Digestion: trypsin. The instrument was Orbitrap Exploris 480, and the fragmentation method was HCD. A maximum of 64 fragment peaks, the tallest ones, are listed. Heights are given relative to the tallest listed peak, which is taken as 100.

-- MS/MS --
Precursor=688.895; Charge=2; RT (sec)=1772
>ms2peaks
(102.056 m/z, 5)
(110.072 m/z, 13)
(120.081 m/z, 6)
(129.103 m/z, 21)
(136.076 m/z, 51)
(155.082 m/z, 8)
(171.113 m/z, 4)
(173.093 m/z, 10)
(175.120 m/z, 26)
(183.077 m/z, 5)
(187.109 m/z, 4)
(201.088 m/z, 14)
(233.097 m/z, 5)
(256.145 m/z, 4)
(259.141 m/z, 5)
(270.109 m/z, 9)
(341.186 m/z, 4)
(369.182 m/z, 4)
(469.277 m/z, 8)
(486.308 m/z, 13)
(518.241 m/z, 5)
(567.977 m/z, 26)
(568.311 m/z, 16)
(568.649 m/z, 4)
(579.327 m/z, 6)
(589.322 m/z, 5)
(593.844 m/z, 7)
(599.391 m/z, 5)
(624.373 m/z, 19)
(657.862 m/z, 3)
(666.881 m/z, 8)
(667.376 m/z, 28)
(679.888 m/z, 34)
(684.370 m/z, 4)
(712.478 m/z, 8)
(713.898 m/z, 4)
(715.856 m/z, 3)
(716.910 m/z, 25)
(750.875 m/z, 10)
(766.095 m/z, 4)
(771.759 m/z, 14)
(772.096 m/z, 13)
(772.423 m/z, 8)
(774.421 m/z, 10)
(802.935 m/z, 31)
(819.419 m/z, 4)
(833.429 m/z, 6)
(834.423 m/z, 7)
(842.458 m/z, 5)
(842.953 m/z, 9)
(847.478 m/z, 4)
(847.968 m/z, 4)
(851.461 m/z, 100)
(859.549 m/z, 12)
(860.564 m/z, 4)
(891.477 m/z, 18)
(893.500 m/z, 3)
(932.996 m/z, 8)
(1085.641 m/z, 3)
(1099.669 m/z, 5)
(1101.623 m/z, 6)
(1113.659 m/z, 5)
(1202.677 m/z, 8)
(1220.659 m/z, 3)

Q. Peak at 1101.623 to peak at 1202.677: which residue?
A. The interval measures 101.054 and matches threonine (T), residue mass 101.048.

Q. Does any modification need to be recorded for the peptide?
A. None to report.

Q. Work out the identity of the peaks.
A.
175.120  y1 +R
486.308  y4 +PLT
599.391  y5 +L
712.478  y6 +L
859.549  y7 +F
624.373  y10++ +MTR
518.241  b4
891.477  b7 +FLL
1101.623  b9 +PL
1202.677  b10 +T
259.141  y2-NH3
469.277  y4-NH3
1099.669  y9-NH3
102.056  a1
233.097  a2
679.888  precursor-H2O++
120.081  imm. F

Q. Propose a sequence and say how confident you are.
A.
1) EMTRFLLPLTR | very strong, 99%

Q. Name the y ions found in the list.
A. y1, y4, y5, y6, y7 and y10.

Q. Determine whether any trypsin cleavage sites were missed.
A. No cut occurred after R4, so the count is 1.

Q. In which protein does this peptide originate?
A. Polysaccharide biosynthesis protein (DEACI_0991, A0A8S0W239), residues 254 to 264.

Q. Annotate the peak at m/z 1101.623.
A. The annotation at m/z 1101.623 is b9, which stands for the first 9 residues (EMTRFLLPL), charge 1+.